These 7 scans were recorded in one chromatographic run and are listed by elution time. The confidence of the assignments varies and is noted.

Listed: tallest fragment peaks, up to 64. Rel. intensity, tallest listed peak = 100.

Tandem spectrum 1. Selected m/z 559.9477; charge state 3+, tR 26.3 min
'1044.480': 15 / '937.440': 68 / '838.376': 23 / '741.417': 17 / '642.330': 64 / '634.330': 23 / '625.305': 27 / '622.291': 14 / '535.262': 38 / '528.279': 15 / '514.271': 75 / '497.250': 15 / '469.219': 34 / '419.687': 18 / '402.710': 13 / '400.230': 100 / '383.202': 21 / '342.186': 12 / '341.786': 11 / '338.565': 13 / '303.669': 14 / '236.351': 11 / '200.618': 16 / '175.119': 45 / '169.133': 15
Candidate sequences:
  VPSHNVSTDVQNPQR, near certain, 99%
Explained peaks: {"a2": 169.13, "y1": 175.12, "y3++": 200.62, "y3-NH3": 383.20, "y3": 400.23, "b9++": 469.22, "y4-NH3": 497.25, "y4": 514.27, "b5": 535.26, "int PSHNVS": 622.29, "y5-NH3": 625.31, "b6": 634.33, "y5": 642.33, "b9": 937.44}

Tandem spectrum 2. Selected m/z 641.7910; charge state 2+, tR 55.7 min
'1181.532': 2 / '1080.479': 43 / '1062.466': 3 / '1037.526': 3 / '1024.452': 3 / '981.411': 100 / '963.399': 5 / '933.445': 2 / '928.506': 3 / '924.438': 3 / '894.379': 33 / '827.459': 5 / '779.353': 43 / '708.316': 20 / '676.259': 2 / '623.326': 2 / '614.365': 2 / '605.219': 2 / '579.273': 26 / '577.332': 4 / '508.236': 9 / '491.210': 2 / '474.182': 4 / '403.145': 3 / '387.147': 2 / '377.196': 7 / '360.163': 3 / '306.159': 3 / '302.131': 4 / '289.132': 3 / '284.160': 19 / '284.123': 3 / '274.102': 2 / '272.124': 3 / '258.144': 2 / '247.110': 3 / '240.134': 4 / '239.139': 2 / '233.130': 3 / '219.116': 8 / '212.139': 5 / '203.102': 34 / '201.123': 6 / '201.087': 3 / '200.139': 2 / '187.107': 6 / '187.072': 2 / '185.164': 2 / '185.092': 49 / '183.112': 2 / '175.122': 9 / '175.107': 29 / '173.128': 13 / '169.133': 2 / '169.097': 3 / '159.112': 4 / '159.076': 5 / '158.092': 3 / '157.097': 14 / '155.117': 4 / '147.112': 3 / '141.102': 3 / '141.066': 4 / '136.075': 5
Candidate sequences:
  TTVSDAEAMAMR, near certain, 99%
Explained peaks: {"y1-NH3": 158.09, "int DA-CO": 159.08, "int VS-CO": 159.11, "int VS-H2O": 169.10, "int TV-CO": 173.13, "a2": 175.11, "int TV-H2O": 183.11, "b2-H2O": 185.09, "int DA": 187.07, "int VS": 187.11, "int AE": 201.09, "int TV": 201.12, "b2": 203.10, "int AEA": 272.12, "int SDA": 274.10, "b3-H2O": 284.16, "y2-NH3": 289.13, "y2": 306.16, "y3": 377.20, "int SDAE": 403.15, "y9++": 491.21, "y4": 508.24, "y5": 579.27, "y6": 708.32, "y7": 779.35, "y8": 894.38, "y9-H2O": 963.40, "y9": 981.41, "y10-H2O": 1062.47, "y10": 1080.48, "y11": 1181.53}

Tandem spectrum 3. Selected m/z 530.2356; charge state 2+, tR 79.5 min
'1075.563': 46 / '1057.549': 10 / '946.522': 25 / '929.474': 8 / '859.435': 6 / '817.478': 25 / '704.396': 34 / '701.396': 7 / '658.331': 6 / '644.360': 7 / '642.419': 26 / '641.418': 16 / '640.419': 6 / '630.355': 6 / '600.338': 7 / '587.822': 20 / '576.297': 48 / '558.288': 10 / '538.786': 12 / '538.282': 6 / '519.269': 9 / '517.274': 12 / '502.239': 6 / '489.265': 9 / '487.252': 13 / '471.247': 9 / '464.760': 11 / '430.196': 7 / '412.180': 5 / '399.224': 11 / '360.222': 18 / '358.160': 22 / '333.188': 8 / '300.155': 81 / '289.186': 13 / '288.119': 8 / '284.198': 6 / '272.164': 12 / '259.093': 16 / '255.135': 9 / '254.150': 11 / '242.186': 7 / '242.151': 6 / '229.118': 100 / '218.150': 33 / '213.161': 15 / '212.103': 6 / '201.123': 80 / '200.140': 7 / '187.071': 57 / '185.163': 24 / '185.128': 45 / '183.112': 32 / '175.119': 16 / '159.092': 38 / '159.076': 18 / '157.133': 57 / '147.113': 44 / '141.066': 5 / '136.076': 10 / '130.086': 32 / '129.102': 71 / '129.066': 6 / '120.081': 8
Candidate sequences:
  [-17.0265]-QQWDWASR, very likely, 90%
Explained peaks: {"imm(W)": 159.09, "y1": 175.12, "a2": 212.10, "y3": 333.19, "y4-NH3": 502.24, "y4": 519.27}
Likely also present: IDALVEELKSEAAAK, charge 3, m/z 529.63; its peaks: y1 147.11, y2 218.15, b2 229.12, y3 289.19, b3 300.16, y4 360.22, y5 489.27, y6 576.30, y7 704.40, y8 817.48, y9 946.52, y10 1075.56

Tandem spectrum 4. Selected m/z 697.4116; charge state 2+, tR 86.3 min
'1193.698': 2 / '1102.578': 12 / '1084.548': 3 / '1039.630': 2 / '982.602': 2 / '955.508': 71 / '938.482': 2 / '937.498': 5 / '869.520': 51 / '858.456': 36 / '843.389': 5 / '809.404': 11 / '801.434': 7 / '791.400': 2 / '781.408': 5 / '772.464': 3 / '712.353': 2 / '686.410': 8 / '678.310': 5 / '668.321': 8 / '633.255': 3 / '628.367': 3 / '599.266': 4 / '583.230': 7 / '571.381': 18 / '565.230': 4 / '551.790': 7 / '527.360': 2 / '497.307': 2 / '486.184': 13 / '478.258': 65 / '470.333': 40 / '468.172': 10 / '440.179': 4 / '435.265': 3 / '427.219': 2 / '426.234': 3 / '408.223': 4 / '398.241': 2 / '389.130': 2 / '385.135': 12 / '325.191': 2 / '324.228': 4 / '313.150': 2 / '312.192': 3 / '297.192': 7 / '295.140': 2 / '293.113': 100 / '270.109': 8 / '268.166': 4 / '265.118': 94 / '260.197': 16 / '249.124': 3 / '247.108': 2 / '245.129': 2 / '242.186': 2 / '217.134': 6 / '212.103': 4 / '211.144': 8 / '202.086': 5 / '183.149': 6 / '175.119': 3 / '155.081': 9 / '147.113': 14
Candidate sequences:
  VTGPGLPSAGVVLAR, very likely, 90%
Explained peaks: {"y1": 175.12, "y9++": 435.27, "y8": 772.46, "y9": 869.52, "y10": 982.60, "y11": 1039.63, "y13": 1193.70}
Likely also present: YEFPGDDTPIIK, charge 2, m/z 697.85; its peaks: y1 147.11, y2 260.20, b2 293.11, b3 440.18, y4 470.33, y5 571.38, y6 686.41, y7 801.43, y8 858.46, y9 955.51, y10 1102.58

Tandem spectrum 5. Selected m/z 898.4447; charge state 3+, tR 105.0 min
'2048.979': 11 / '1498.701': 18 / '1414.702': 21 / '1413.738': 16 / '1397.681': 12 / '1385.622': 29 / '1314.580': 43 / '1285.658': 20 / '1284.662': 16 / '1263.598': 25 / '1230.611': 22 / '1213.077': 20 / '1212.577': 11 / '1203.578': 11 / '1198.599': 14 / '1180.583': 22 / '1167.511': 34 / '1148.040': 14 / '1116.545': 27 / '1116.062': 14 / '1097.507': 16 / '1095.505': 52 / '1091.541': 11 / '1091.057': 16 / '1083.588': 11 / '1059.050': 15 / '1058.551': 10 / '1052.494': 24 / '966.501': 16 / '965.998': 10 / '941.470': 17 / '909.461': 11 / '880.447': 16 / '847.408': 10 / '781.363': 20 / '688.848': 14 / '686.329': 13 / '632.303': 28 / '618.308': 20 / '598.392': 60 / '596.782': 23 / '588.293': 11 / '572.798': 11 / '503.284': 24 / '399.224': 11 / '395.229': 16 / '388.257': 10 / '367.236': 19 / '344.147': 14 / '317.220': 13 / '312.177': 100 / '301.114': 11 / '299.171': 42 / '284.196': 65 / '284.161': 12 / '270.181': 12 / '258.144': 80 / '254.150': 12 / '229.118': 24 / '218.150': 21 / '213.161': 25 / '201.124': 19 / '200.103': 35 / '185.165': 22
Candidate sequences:
  AVVEDGQIVIRPMNYLAM[+15.9949]SYDHR, toss-up, 40%
  AVVEDGQIVIRPM[+15.9949]NYLAMSYDHR, long shot, 20%
Explained peaks under the best match: {"b3": 270.18, "y2": 312.18, "b4": 399.22, "y20-CH4SO++": 1180.58, "y20-H2O++": 1203.58, "y20++": 1212.58, "y20++ 13C": 1213.08}

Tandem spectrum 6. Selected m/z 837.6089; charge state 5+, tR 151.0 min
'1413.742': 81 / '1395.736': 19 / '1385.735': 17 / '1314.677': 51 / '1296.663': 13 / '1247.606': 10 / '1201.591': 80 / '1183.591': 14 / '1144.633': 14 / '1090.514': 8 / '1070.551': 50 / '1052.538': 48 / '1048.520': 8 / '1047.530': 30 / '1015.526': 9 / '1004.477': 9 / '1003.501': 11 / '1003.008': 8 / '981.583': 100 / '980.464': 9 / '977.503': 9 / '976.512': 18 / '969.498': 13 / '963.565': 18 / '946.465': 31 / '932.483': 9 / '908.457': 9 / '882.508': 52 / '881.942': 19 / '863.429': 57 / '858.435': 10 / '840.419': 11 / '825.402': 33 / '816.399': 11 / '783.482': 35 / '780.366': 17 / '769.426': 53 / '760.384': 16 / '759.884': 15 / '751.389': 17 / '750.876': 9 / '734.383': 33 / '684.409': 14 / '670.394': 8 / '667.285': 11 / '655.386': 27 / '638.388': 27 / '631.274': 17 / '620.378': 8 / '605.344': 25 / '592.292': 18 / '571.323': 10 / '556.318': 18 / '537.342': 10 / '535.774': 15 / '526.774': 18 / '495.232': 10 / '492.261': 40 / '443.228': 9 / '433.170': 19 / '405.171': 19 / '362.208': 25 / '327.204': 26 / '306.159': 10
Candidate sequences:
  GTQHAGDIKPEISPSMIEISTGIC[+57.0215]HDYAQALEELSVMR, very likely, 90%
Explained peaks: {"y2": 306.16, "y4": 492.26, "b5": 495.23, "y5": 605.34, "b7": 667.29, "y6": 734.38, "b15-H2O++": 750.88, "b15++": 759.88, "b15++ 13C": 760.38, "b8": 780.37, "b16-H2O++": 816.40, "b16++": 825.40, "y7": 863.43, "b17++": 881.94, "b9": 908.46, "b18++": 946.47, "y8": 976.51, "b19++": 1003.01, "b19++ 13C": 1003.50, "y19++": 1090.51}

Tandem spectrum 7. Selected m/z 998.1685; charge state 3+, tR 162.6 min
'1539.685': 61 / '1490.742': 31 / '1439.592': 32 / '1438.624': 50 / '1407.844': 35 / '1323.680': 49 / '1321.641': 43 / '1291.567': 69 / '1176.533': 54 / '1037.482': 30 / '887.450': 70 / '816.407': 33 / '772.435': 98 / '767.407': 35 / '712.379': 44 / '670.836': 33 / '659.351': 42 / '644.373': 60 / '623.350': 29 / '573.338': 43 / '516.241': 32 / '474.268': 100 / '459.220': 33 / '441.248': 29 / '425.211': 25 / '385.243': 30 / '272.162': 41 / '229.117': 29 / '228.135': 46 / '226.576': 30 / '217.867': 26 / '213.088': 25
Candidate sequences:
  SLALQQALGPVFDITFDC[+57.0215]EDGAAVGLER, very likely, 90%
Explained peaks: {"int AVG": 228.14, "int DI": 229.12, "b3": 272.16, "b4": 385.24, "int ALQQ": 441.25, "y4": 474.27, "y5": 573.34, "b6-H2O": 623.35, "y6": 644.37, "y8": 772.44, "y9": 887.45, "y11": 1176.53, "y12": 1291.57, "b13-NH3": 1323.68, "y13": 1438.62, "y14": 1539.69}

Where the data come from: Sample: Cupriavidus metallidurans CH34. Experimental condition: medium: Tris-buffered mineral salt medium with sodium gluconate. Protein cleavage by trypsin. The peptide ions were fragmented by HCD; the mass spectrometer was Orbitrap Exploris 480.